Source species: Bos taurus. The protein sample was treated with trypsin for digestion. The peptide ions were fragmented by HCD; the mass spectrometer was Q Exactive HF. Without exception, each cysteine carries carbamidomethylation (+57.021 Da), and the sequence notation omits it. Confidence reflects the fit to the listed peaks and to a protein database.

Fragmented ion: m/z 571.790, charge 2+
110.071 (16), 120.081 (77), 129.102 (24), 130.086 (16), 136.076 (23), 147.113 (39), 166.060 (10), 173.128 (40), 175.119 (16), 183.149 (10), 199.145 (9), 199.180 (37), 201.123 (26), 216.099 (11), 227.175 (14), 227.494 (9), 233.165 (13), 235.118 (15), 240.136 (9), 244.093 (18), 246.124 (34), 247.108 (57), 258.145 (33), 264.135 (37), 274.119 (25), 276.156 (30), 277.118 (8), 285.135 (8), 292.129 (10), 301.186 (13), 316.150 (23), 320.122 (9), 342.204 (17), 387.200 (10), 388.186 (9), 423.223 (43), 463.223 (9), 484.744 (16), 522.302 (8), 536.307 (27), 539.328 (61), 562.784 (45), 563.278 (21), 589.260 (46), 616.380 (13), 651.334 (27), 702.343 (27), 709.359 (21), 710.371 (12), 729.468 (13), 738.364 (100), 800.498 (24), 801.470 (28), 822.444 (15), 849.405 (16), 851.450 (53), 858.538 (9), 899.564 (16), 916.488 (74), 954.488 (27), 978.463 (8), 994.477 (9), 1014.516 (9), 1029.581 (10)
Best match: QYLSDIFEK (confidence 99%)
Mods: none
Calculated mass: 1141.5655 Da
Cleavages seen: 8 of 8
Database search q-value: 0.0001
Measured neutral mass: 1141.565 Da
Residues whose order the peaks leave open: none
Fragment annotation: 147.113 -> y1; 276.156 -> y2; 423.223 -> y3; 536.307 -> y4; 651.334 -> y5; 738.364 -> y6; 851.450 -> y7; 1014.516 -> y8; 292.129 -> b2; 129.102 -> y1-H2O; 130.086 -> y1-NH3; 258.145 -> y2-H2O; 274.119 -> b2-H2O; 387.200 -> b3-H2O; 388.186 -> b3-NH3; 589.260 -> b5-H2O; 702.343 -> b6-H2O; 849.405 -> b7-H2O; 978.463 -> b8-H2O; 264.135 -> a2; 562.784 -> prec-H2O++; 563.278 -> prec-NH3++; 173.128 -> internal LS-CO; 201.123 -> internal LS; 277.118 -> internal FE; 316.150 -> internal LSD; 120.081 -> imm F; 136.076 -> imm Y